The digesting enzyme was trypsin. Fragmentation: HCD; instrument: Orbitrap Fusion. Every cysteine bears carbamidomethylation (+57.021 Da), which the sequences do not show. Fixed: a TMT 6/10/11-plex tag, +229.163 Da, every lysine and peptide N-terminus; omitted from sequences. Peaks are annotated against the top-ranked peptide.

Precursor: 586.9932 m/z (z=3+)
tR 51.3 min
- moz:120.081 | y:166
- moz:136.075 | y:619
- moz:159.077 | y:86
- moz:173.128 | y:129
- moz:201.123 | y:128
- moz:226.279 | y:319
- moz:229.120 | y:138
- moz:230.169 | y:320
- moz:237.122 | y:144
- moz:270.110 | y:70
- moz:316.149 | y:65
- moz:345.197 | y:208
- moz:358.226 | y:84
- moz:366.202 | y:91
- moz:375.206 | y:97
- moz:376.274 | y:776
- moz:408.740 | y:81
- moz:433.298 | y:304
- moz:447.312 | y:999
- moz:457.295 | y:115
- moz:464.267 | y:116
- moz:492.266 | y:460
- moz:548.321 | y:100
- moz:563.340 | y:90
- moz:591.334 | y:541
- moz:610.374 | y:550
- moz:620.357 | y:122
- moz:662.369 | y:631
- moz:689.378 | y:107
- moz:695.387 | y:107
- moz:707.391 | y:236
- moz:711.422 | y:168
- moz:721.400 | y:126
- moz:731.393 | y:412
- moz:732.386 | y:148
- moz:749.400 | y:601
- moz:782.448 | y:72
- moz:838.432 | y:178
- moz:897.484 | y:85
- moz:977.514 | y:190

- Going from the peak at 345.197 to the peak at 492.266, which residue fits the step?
  The distance between the peaks is 147.069, which fits the residue mass of phenylalanine (F), 147.068.

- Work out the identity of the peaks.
  y1 +K (376.27); y2 +A (447.31); y3 +Y (610.37); y4 +T (711.42); y6 +DA (897.48); b1 +D (345.20); b2 +F (492.27); b3 +V (591.33); b4 +A (662.37); b5 +S (749.40); b7 +ID (977.51); b5-H2O (731.39); a2 (464.27); a3 (563.34); AS internal (159.08); SI-CO internal (173.13); SI internal (201.12); ID internal (229.12); SID internal (316.15); F immonium (120.08); Y immonium (136.08); tag ion (230.17)

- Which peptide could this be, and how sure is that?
  DFVASIDATYAK, probability 0.99